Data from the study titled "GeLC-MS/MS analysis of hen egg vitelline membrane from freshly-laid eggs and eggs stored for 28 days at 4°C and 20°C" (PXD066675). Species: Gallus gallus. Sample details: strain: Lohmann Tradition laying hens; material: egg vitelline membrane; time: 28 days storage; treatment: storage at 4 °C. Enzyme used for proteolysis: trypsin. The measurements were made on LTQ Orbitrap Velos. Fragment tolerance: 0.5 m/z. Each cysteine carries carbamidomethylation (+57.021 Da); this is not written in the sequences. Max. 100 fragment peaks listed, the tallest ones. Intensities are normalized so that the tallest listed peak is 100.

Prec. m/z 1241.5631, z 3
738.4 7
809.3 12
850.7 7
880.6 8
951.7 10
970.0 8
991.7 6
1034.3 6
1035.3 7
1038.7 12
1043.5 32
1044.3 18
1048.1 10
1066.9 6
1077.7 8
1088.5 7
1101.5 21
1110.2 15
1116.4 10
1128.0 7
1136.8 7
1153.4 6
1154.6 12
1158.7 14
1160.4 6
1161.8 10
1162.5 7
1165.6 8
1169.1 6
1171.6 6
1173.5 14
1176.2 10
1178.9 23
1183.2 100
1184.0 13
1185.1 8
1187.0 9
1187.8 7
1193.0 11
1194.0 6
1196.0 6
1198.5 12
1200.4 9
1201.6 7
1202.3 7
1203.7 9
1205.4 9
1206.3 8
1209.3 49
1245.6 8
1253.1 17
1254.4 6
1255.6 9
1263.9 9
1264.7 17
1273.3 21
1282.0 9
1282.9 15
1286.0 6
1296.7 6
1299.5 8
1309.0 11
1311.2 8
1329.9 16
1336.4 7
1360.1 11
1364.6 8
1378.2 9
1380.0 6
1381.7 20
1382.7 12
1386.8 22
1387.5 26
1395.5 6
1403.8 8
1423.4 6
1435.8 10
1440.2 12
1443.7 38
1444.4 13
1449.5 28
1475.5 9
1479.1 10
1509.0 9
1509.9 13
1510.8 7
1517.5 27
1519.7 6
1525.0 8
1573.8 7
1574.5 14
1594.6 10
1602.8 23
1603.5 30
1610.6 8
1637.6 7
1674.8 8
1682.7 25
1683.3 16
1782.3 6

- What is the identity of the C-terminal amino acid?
  K, that is, lysine.

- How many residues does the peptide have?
  The peptide is 35 residues long.

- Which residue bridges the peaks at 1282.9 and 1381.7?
  Here the gap is 98.8, a match for valine (V) with its residue mass of 99.1.

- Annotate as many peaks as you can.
  880.6 → y8+
951.7 → y9+ or b9+
1038.7 → y10+
1043.5 → y20++
1158.7 → y22++
1161.8 → b11-NH3+
1178.9 → b11+
1209.3 → y23++
1273.3 → y24++
1282.9 → y12+
1286.0 → b24++
1329.9 → y25++
1381.7 → y13+
1382.7 → y13+ iso1
1386.8 → b26++ or y26++
1443.7 → y27++
1509.9 → y15+
1510.8 → y15+ iso1
1517.5 → y28++
1574.5 → y29++

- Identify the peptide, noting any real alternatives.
  1. TSGLCGNFNNIQTDDFRTATGAVEDSAAAFGNSWK - confident, 99%

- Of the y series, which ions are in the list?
  y8, y10, y12, y13, y15, y20, y22, y23, y24, y25, y27, y28 and y29.

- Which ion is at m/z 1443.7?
  The ion observed at m/z 1443.7 is y27++. It represents the last 27 residues (NNIQTDDFRTATGAVEDSAAAFGNSWK), charge 2+.

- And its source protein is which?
  Mucin-5B (MUC5B, Q98UI9), residues 530 to 564; number of other genes with the same peptide: 1.